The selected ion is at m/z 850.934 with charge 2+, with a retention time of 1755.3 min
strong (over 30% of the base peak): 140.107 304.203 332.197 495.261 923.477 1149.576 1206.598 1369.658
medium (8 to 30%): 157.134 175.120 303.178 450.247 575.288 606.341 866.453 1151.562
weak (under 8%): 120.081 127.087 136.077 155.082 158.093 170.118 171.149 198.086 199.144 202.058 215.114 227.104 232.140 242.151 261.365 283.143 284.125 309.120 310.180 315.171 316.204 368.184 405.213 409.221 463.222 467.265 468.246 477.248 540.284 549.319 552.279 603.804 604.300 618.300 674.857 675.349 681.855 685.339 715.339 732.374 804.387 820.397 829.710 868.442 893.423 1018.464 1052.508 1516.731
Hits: {"K(prop)FYGPEGPYGVFAGR": "90%"}
Modifications: propionylation on K1; Chemical formula: C82H113N19O21; Monoisotopic mass: 1699.8358 Da; Taxon: Homo sapiens; Neutral mass: 1699.853 Da; Order not shown by the fragments: P8-Y9
Interpreted peaks:
ion	m/z
a2	304.203
y12	1206.598
b2	332.197
y9	923.477
y11	1149.576
b3	495.261
y13	1369.658
y8	866.453
y4	450.247
a1	157.134
y1	175.120
y3	303.178
y6	606.341
y11^2	575.288
internal-GPE	284.125
y2	232.140
y10	1052.508
internal-GP	155.082
internal-PE	227.104
y14	1516.731
b3-18	477.248
immonium F	120.081
y2-17	215.114
immonium Y	136.077
y12^2	603.804
y13^2	685.339
internal-GP-28	127.087
b2-17	315.171
a3	467.265
b4	552.279
y5	549.319
y1-17	158.093

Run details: Origin (species): Homo sapiens. Sample conditions: extract: histone enrichment, propionylation and phenyl isocyanate derivatisation. Proteolytic enzyme: trypsin. These spectra were measured on Q Exactive HF.